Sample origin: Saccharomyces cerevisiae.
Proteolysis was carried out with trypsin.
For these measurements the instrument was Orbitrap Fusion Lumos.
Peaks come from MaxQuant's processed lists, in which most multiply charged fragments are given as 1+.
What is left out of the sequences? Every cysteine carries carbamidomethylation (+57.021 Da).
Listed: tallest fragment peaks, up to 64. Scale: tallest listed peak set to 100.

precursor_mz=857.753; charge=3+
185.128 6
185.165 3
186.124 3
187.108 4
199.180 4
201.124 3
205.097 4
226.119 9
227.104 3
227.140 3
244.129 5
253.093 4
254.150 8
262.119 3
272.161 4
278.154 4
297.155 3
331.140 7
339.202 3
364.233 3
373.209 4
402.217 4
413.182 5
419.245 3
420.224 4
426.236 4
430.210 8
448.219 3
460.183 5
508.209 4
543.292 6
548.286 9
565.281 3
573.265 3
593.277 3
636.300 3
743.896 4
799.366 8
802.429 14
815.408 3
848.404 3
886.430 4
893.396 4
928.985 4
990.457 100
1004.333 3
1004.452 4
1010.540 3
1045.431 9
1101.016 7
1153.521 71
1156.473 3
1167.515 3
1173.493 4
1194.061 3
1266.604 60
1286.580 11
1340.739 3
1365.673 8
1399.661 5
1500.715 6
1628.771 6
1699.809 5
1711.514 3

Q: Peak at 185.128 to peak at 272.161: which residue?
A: Gap of 87.033 observed, consistent with residue mass 87.032 for serine (S).

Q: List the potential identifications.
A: AISVGANTSAAQTLLQMDYKDDMK - near certain

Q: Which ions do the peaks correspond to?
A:
| m/z | ion |
|---|---|
| 1286.580 | y10 |
| 1045.431 | y8 |
| 799.366 | y6 |
| 254.150 | b3-H2O |
| 1101.016 | y20²⁺ |
| 1500.715 | y12 |
| 185.128 | b2 |
| 1628.771 | y13 |
| 1699.809 | y14 |
| 1399.661 | y11 |
| 278.154 | y2 |
| 1173.493 | y9 |
| 508.209 | y4 |
| 272.161 | b3 |
| 636.300 | y5 |
| 1194.061 | y22²⁺ |
| 1156.473 | y9-NH3 |